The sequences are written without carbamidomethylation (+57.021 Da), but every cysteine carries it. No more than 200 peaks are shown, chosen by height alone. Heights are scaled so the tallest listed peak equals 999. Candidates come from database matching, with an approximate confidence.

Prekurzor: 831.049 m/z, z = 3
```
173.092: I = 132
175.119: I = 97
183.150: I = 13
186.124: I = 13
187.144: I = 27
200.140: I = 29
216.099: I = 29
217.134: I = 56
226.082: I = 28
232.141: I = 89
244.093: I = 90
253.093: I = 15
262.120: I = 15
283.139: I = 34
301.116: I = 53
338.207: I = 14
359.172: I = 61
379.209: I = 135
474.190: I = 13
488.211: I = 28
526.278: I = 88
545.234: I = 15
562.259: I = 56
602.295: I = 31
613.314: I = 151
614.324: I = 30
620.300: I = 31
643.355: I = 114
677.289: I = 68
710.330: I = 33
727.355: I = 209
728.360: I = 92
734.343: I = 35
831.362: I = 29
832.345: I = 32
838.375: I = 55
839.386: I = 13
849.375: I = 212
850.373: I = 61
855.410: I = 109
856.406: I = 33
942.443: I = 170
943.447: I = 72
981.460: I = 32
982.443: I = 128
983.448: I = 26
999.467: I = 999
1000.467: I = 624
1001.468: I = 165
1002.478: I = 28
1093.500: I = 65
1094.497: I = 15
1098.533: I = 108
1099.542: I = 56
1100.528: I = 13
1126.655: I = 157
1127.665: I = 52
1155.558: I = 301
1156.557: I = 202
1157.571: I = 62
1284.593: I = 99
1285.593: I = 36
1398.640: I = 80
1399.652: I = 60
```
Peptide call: TADGKFNDPFNEGVGSQNSFFGR - confident
Modified residues: none
Formula: C109H155N31O37
Explained intensity: 86%
Bonds covered: 17 of 22
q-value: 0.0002
Residues the ladder does not order: T1-A2, D3-F6, P9-F10
Ions assigned: b2+ = 173.092, y1+ = 175.119, GK internal = 186.124, SQ internal = 216.099, NE-H2O internal = 226.082, y2+ = 232.141, NE internal = 244.093, FN internal = 262.120, NEG internal = 301.116, PFN internal = 359.172, y3+ = 379.209, PFNE internal = 488.211, y4+ = 526.278, PFNEG internal = 545.234, b6-H2O+ = 602.295, y5+ = 613.314, b6+ = 620.300, y6-NH3+ = 710.330, y6+ = 727.355, y6+ isotope = 728.360, b7+ = 734.343, y7-NH3+ = 838.375, y7-NH3+ isotope = 839.386, b8+ = 849.375, b8+ isotope = 850.373, y7+ = 855.410, y7+ isotope = 856.406, y8+ = 942.443, y8+ isotope = 943.447, y9-H2O+ = 981.460, y9-NH3+ = 982.443, y9-NH3+ isotope = 983.448, y9+ = 999.467, y9+ isotope = 1000.467, y9+ 2nd isotope = 1001.468, y9+ 3rd isotope = 1002.478, b10+ = 1093.500, b10+ isotope = 1094.497, y10+ = 1098.533, y10+ isotope = 1099.542, y11+ = 1155.558, y11+ isotope = 1156.557, y12+ = 1284.593, y12+ isotope = 1285.593, y13+ = 1398.640, y13+ isotope = 1399.652

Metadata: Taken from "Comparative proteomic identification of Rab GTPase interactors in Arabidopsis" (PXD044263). Sample source (organism): Arabidopsis thaliana. The sample: strain: Col-0; material: roots; treatment: naphthyl acetic acid; dose: 5 µM; time: 3 days after treatment (17 days growth); medium: 0.3x Murashige and Skoog, 1% sucrose, liquid; extract: anti-GFP co-immunoprecipitation of crosslinked microsomes. The enzyme used for digestion was trypsin. The instrument used was Q Exactive.